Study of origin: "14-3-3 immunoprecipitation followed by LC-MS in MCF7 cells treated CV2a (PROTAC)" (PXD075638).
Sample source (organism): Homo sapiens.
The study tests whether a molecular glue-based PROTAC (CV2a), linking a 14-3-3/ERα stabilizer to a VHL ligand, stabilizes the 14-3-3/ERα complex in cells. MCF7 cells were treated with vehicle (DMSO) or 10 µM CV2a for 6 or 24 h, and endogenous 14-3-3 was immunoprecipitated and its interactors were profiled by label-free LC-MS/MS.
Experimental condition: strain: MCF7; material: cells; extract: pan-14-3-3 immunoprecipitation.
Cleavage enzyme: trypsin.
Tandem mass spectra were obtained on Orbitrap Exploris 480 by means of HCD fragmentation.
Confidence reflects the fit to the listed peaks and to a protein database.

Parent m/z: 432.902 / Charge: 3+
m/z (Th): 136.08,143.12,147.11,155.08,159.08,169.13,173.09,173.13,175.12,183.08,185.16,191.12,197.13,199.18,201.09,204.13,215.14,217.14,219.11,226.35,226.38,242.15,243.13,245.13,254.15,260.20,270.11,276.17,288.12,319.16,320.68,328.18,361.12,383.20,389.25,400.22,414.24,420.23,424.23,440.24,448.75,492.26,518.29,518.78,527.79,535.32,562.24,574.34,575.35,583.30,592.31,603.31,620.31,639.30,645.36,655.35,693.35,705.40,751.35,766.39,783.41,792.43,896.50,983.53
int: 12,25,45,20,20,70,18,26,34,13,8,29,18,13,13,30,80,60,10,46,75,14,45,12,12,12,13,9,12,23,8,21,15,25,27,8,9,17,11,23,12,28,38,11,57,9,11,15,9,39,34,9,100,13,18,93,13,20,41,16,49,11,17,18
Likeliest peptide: IEASLQHEITR (0.99)
Chemical formula: C55H93N17O19
Theoretical neutral mass: 1295.6834 Da
Species: Homo sapiens
Observed mass: 1295.684 Da
Residues whose order the peaks leave open: none
Fragment matches:
175.12 y1
276.17 y2
389.25 y3
518.29 y4
655.35 y5
328.18 y5++
783.41 y6
896.50 y7
448.75 y7++
983.53 y8
492.26 y8++
527.79 y9++
592.31 y10++
243.13 b2
766.39 y6-NH3
440.24 y7-NH3++
518.78 y9-H2O++
583.30 y10-H2O++
215.14 a2
159.08 internal-AS
173.09 internal-EA-CO
183.08 internal-EA-H2O
201.09 internal-EA
242.15 internal-LQ
270.11 internal-EAS-H2O
288.12 internal-EAS
400.22 internal-ASLQ